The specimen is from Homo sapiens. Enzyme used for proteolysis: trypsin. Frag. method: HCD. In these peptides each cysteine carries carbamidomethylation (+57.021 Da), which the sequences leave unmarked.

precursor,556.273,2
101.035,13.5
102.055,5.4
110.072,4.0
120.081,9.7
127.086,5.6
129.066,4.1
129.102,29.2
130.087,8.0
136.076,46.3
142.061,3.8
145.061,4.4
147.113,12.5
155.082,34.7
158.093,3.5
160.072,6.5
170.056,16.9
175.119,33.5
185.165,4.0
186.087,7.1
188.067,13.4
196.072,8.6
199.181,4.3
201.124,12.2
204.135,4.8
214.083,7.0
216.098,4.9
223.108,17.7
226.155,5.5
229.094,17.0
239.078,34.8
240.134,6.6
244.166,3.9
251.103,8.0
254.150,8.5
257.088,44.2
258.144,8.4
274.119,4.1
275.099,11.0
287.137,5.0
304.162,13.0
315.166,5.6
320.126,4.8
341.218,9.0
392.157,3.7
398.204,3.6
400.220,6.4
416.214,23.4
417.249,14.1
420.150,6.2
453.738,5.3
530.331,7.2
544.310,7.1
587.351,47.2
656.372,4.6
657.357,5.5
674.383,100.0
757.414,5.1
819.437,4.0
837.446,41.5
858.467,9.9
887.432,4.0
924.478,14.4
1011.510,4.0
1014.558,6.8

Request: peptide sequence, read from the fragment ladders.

Precursor m/z 556.273 at 2+ works out to 1110.531 Da neutral mass.

y series, C-terminal residue first, counted from water plus a proton (19.018):
y1 175.119: +156.101 = R
y2 304.162: +129.043 = E
y3 417.249: +113.087 = L/I
y4 530.331: +113.082 = L/I
y5 587.351: +57.020 = G
y6 674.383: +87.032 = S
y7 837.446: +163.063 = Y
y8 924.478: +87.032 = S
y9 1011.510: +87.032 = S
From the last y ion to the whole peptide (MH+): 100.03 = G with the terminal +43.01

In the b series, reading runs from the N-terminus and begins at a proton (1.007):
b1 101.035: +100.028 = G with the terminal +43.01
b2 188.067: +87.032 = S
b3 275.099: +87.032 = S

The spectrum is assigned to [Carbamyl]-GSSYSGLLER, calculated mass 1110.531 Da. Caveat: nothing in these steps tells L from I.

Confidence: confident
Labelled peaks: 101.04 = b1; 102.06 = Imm-E; 136.08 = Imm-Y; 145.06 = int(SG); 158.09 = y1-NH3; 160.07 = a2; 170.06 = b2-H2O; 175.12 = y1; 188.07 = b2; 223.11 = int(SY-CO); 240.13 = int(SGL-H2O); 251.10 = int(SY); 257.09 = b3-H2O; 258.14 = int(SGL); 275.10 = b3; 287.14 = y2-NH3; 304.16 = y2; 400.22 = y3-NH3; 417.25 = y3; 420.15 = b4-H2O; 453.74 = y8-H2O²⁺; 530.33 = y4; 587.35 = y5; 656.37 = y6-H2O; 657.36 = y6-NH3; 674.38 = y6; 819.44 = y7-H2O; 837.45 = y7; 924.48 = y8; 1011.51 = y9